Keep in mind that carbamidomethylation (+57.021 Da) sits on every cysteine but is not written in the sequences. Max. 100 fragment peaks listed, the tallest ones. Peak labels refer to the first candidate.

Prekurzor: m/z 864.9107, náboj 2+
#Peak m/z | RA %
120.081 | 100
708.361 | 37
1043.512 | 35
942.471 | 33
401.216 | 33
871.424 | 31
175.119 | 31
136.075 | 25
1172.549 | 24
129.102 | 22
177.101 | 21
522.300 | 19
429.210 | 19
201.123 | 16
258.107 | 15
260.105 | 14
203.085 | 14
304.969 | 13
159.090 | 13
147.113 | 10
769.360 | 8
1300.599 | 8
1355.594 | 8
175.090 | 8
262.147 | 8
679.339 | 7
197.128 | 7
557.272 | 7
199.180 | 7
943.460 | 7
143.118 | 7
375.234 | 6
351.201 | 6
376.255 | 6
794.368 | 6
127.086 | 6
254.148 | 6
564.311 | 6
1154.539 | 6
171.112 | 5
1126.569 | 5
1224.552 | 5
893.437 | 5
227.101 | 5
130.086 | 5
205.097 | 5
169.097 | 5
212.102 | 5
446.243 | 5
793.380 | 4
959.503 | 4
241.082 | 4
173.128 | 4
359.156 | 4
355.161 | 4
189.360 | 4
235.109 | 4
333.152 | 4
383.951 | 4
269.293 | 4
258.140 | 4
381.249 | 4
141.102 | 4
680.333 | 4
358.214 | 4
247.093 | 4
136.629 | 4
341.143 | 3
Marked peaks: 120.081 = imm F, 136.075 = imm Y, 143.118 = internal LG-CO, 171.112 = internal LG, 173.128 = internal LS-CO, 175.119 = y1, 177.101 = internal GF-CO, 197.128 = a2, 201.123 = internal LS, 205.097 = internal GF, 254.148 = a3, 258.107 = internal QE, 262.147 = y2, 333.152 = internal GFQ, 341.143 = internal QET-H2O, 358.214 = y3-NH3, 359.156 = internal QET, 375.234 = y3, 401.216 = a4, 429.210 = b4, 522.300 = y4, 557.272 = b5, 708.361 = y6, 769.360 = b7-H2O, 871.424 = y7, 942.471 = y8, 1043.512 = y9, 1154.539 = y10-H2O, 1172.549 = y10, 1300.599 = y11
Peptide call: (-17.03)-QLGFQETAYGEFLSR (prob. 0.99)
Modified residues: cyclisation to pyroglutamate on the N-terminus
Theoretical neutral mass: 1727.8155 Da
Precursor mass error: -5.0 ppm

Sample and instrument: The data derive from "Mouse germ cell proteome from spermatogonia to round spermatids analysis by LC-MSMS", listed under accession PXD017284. In terms of species, the sample is from Mus musculus. Sample details: material: male germ cells; fraction: fraction 3. Protease for the digest: trypsin. Fragmentation was carried out by HCD, with Q Exactive HF as the instrument.